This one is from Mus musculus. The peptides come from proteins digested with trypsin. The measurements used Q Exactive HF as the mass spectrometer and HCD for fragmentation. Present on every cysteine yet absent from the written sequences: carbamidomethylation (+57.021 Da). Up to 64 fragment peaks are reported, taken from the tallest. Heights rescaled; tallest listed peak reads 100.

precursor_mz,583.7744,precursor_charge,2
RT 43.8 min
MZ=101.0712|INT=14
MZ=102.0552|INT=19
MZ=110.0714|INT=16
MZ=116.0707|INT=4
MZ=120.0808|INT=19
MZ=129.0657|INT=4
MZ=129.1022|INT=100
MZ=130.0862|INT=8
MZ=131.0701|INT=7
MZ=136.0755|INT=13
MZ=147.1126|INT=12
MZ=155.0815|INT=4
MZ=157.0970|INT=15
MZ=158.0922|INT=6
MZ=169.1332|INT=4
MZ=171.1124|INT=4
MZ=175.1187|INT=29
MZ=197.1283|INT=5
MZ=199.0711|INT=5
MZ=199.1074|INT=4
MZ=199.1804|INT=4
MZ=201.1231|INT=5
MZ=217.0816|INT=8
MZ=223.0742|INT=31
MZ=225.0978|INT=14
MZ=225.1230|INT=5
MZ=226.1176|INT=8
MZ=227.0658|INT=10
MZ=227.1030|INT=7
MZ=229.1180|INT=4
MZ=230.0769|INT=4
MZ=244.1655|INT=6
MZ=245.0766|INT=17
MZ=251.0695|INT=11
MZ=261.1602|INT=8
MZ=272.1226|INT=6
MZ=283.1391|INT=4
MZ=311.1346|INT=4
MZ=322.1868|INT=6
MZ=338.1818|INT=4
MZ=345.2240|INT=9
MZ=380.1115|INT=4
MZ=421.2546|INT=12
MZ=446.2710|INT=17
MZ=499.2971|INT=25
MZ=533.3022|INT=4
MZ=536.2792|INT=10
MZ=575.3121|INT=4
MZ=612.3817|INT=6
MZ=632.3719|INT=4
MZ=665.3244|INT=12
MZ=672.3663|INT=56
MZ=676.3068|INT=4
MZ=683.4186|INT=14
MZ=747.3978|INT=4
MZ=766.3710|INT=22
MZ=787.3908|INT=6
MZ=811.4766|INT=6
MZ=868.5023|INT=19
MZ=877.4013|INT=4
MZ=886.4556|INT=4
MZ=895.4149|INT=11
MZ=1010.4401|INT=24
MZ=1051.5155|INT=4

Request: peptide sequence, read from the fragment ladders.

With m/z 583.7744 and charge 2+, the precursor has a neutral mass of 1165.534 Da.

Take water plus a proton (19.018) as the start and read the y series from the C-terminus:
y1 175.1187: +156.1009 = R
y2 322.1868: +147.0681 = F
y3 421.2546: +99.0678 = V
y4 536.2792: +115.0246 = D
y5 665.3244: +129.0452 = E
y6 766.3710: +101.0466 = T
y7 895.4149: +129.0439 = E
y8 1010.4401: +115.0252 = D
End of the y ladder to MH+: 156.10 = maybe R, or G + V; order not shown

Start at 1.007 (a proton) and follow the b series from the N-terminus:
b(n) 157.0970: +156.0897 = maybe R, or G + V; order not shown
b(n) 272.1226: +115.0256 = D

Partial sequence: [gap 156.0897]DETEDVFR.

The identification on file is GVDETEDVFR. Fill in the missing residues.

156.0897 Da is GV, whose residues add up to 156.090.
Total: 1165.525 Da calculated, 1165.534 Da from the precursor.

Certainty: 90%
Fragment assignments: 102.0552 = immonium E, 120.0808 = immonium F, 129.1022 = a2, 157.0970 = b2, 158.0922 = y1-NH3, 175.1187 = y1, 272.1226 = b3, 322.1868 = y2, 421.2546 = y3, 536.2792 = y4, 665.3244 = y5, 766.3710 = y6, 877.4013 = y7-H2O, 895.4149 = y7, 1010.4401 = y8
Apparently also in the isolation window: LDQQALPLGGR/2 at m/z 584.33, with 229.1180 = b2, 499.2971 = y5, 612.3817 = y6, 683.4186 = y7, 811.4766 = y8